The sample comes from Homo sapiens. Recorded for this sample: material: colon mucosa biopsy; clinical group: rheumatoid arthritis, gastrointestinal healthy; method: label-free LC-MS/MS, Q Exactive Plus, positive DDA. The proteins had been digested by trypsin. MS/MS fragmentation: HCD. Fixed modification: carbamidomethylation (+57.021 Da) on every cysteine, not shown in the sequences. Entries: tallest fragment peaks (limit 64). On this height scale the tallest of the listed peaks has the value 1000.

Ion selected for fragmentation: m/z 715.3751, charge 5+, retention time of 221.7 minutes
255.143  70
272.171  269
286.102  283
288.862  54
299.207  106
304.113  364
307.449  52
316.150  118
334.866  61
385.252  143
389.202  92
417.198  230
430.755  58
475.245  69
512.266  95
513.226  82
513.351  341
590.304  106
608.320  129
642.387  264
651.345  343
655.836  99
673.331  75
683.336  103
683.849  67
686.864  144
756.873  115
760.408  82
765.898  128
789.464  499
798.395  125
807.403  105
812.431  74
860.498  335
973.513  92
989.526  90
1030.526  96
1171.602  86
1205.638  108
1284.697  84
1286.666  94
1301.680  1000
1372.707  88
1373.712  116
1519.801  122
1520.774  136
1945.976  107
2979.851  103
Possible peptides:
#1 AAAITSDILEALGRDGHFTLFAPTNEAFEKLPR via the M+1 peak (prob. 90%)
PTMs: none | Formula: C161H251N43O49 | Bond coverage: 10 of 32 | Protein match: Periostin (POSTN, Q15063) | Location: 252-284 | Organism: Homo sapiens
Fragment ions:
mz,ion
255.143,y2-NH3
272.171,y2
286.102,internal TSD-H2O
304.113,internal TSD
316.150,internal SDI
385.252,y3
417.198,internal ITSD
430.755,y7²⁺
513.351,y4
642.387,y5
651.345,y11²⁺
686.864,y12²⁺
760.408,y13²⁺
789.464,y6
860.498,y7
989.526,y8
1301.680,y11
1372.707,y12
1373.712,y12 iso1
1519.801,y13
1520.774,y27-NH3²⁺